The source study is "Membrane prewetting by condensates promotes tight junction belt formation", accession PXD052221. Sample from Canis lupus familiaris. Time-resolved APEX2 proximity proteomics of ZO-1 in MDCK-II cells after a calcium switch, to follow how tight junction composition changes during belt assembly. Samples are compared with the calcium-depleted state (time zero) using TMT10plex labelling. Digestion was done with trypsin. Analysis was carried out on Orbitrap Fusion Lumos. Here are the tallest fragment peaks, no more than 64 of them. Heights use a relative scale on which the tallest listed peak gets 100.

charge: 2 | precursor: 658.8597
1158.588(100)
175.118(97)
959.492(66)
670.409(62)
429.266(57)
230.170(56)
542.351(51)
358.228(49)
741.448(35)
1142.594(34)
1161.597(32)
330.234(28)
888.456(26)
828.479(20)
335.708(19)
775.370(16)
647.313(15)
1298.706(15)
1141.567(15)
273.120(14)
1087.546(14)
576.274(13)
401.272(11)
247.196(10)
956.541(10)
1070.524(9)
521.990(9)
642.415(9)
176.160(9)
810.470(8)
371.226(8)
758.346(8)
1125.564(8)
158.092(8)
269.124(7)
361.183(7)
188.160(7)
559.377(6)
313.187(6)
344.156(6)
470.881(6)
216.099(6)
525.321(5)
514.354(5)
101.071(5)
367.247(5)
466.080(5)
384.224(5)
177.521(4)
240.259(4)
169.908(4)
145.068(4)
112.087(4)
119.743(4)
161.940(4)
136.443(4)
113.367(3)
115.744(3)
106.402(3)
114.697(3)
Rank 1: (+229.16)-QALQASQADR - near certain, 99%
Calculated monoisotopic mass: 1315.7047 Da
Precursor mass error: +0.1 ppm
Intensity explained: 70%
Bond coverage: 8 of 9
Protein match: Cingulin (CGN, A7YH32)
Species: Canis lupus
Residues the ladder does not order: A8-D9
Matched peaks:
175.118	y1
959.492	y9
670.409	b4
429.266	b2
230.170	intact tag
542.351	b3
358.228	b1
741.448	b5
1142.594	b9
330.234	a1
888.456	y8
828.479	b6
775.370	y7
647.313	y6
273.120	y2-NH3
576.274	y5
401.272	a2
956.541	b7
642.415	a4
810.470	b6-H2O
758.346	y7-NH3
158.092	y1-NH3
361.183	y3
313.187	internal-ALQ
344.156	y3-NH3
216.099	internal-SQ
525.321	b3-NH3
514.354	a3
101.071	immonium Q
384.224	internal-ALQA
112.087	immonium R-NH3